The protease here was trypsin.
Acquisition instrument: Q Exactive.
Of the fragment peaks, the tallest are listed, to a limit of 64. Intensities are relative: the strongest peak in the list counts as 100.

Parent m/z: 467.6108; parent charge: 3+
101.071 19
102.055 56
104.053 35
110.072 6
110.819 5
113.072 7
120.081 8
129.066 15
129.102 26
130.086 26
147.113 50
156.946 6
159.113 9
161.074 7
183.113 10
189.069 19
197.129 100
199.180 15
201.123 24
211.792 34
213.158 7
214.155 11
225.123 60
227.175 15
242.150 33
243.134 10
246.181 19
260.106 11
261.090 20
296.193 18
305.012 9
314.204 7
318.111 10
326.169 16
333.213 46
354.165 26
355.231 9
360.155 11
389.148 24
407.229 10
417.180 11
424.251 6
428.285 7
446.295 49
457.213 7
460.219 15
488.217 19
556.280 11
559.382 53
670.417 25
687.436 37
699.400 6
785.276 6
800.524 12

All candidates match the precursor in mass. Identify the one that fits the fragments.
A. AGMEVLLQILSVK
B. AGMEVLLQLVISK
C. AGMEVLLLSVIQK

AGMEVLLQILSVK, option A. Matches (b and y ions) = 11 for A, 9 for B and 7 for C.

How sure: near certain
Ions assigned:
a2: 101.071
imm E: 102.055
imm M: 104.053
b2: 129.066
y1-H2O: 129.102
y1-NH3: 130.086
y1: 147.113
GM-CO internal: 161.074
LS-H2O internal: 183.113
GM internal: 189.069
LL-CO internal: 199.180
LS internal: 201.123
VL internal: 213.158
LQ-CO internal: 214.155
LL internal: 227.175
LQ internal: 242.150
y2: 246.181
b3: 260.106
ME internal: 261.090
ILS internal: 314.204
GME internal: 318.111
y3: 333.213
LLQ internal: 355.231
MEV internal: 360.155
b4: 389.148
GMEV internal: 417.180
y4-H2O: 428.285
y4: 446.295
a5: 460.219
b5: 488.217
y5: 559.382
y6-NH3: 670.417
y6: 687.436
y7: 800.524